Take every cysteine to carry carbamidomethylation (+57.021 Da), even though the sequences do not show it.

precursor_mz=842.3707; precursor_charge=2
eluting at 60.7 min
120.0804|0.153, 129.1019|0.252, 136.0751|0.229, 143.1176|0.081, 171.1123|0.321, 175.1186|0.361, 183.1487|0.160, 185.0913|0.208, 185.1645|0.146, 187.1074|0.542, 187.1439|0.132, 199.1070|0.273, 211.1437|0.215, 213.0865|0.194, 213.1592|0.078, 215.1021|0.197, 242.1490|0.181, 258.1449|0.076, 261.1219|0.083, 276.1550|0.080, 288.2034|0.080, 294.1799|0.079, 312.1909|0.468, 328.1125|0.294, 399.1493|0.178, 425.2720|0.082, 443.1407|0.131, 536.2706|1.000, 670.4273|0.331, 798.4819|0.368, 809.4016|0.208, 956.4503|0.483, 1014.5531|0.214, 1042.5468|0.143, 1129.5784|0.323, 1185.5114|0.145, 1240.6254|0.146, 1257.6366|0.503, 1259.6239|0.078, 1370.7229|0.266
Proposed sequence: DVDPDDAFSSVPYEK (0.90)
Modified residues: none
Chemical formula: C74H106N16O29
Explained intensity: 35%
Bond coverage: 4 of 14
Measured neutral mass: 1682.727 Da
What each peak is: y4 = 536.2706, a2 = 187.1074, internal-DPD = 328.1125, y1-H2O = 129.1019, immonium Y = 136.0751, y7 = 809.4016, b2 = 215.1021, internal-PDDA = 399.1493, immonium F = 120.0804, internal-DPDD = 443.1407, y2 = 276.1550, y2-H2O = 258.1449

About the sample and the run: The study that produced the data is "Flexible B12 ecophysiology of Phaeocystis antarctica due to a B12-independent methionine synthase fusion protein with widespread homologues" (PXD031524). The sample originates from Phaeocystis antarctica. Enzymatic digestion was performed using trypsin. Instrument: Q Exactive.